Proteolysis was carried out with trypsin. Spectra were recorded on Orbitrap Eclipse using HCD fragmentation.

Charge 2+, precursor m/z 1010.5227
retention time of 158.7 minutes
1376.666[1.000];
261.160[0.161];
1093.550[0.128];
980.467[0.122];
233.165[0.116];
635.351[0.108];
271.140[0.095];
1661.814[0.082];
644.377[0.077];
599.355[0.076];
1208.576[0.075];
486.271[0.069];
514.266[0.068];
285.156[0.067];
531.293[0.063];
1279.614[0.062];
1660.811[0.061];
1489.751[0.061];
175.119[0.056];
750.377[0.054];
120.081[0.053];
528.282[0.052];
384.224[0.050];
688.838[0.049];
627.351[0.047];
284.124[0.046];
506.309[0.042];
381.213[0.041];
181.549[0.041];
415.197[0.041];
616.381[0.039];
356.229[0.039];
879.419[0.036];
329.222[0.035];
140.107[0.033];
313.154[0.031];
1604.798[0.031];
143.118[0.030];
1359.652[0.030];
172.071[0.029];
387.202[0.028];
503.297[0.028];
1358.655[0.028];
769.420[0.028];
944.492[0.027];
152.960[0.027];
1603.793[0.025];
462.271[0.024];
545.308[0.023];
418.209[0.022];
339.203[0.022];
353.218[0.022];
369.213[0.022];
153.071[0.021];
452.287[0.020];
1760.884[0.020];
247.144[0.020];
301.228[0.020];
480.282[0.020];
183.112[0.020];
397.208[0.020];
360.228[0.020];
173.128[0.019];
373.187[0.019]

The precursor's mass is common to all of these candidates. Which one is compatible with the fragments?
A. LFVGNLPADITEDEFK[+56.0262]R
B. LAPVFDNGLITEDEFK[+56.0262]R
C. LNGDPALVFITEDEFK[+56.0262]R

A. The matched b and y ions number 19 for A, 8 for B and 9 for C.

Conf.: very likely, 90%
Fragment annotation:
120.081	Imm-F
172.071	internal GN
175.119	y1
233.165	a2
247.144	internal FV
261.160	b2
271.140	internal VGN
284.124	internal PAD
285.156	internal GNL
360.228	b3
384.224	internal VGNL
397.208	internal LPAD
418.209	internal FVGN
503.297	a5
506.309	y3
514.266	b5-NH3
531.293	b5
616.381	a6
627.351	b6-NH3
635.351	y4
644.377	b6
688.838	y11++
750.377	y5
879.419	y6
980.467	y7
1093.550	y8
1208.576	y9
1279.614	y10
1358.655	y11-H2O
1359.652	y11-NH3
1376.666	y11
1489.751	y12
1603.793	y13
1604.798	y13 isotope
1660.811	y14
1661.814	b15